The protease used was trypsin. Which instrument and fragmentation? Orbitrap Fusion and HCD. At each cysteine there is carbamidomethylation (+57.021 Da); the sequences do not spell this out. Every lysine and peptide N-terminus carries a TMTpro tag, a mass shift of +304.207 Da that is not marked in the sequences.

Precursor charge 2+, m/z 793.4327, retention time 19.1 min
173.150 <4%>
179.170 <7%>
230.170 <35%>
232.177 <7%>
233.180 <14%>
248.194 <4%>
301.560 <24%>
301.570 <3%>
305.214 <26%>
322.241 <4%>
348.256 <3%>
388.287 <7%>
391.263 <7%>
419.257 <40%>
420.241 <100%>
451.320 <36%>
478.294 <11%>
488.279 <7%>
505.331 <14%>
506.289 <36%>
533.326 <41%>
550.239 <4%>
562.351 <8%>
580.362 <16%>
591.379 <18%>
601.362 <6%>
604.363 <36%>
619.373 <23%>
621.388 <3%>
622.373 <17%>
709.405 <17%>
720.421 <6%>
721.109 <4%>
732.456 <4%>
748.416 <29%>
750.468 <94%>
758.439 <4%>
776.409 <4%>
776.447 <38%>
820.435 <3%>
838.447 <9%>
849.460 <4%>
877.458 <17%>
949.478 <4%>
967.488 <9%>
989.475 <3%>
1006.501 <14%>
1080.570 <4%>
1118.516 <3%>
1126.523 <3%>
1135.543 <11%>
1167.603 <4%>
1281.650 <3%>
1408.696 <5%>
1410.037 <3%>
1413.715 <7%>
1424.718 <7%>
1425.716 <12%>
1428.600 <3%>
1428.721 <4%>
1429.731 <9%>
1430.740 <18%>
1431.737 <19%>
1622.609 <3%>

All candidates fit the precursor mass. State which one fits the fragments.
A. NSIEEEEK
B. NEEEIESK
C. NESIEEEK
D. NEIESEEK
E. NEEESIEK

NSIEEEEK, candidate A. Ion matches (b and y): 14 for A, 4 for B, 10 for C, 8 for D and 6 for E.

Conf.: 99%
Interpreted peaks:
305.21 tag ion
391.26 a1
419.26 b1
451.32 y1
478.29 a2
488.28 b2-H2O
506.29 b2
562.35 y2-H2O
580.36 y2
591.38 a3
601.36 b3-H2O
619.37 b3
709.41 y3
720.42 a4
748.42 b4
820.44 y4-H2O
838.45 y4
849.46 a5
877.46 b5
949.48 y5-H2O
967.49 y5
989.48 b6-NH3
1006.50 b6
1080.57 y6
1118.52 b7-NH3
1135.54 b7
1167.60 y7